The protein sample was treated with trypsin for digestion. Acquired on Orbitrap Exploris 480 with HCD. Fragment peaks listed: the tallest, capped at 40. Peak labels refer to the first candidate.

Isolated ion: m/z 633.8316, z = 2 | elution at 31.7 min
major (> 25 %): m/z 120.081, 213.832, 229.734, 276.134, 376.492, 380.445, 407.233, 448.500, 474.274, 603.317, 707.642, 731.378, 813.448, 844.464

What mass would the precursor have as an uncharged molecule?
The calculation (m/z − 1.00728) × 2 returns 1265.649 Da.

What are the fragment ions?
imm F = 120.081, b3 = 276.134, y4 = 474.274, y5 = 603.317, y6 = 731.378, y7 = 844.464

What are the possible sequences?
GAFFLQEPVMK
Conf.: firm
Alternative assignments: -

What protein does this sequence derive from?
Homocysteine biosynthesis enzyme sulfur-incorporation domain-containing protein (CPZ25_018535, A0A4P9CE27), residues 358 to 368.

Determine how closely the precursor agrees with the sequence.
Theoretical m/z 633.8312; mass error +0.6 ppm.

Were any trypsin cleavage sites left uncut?
No, none.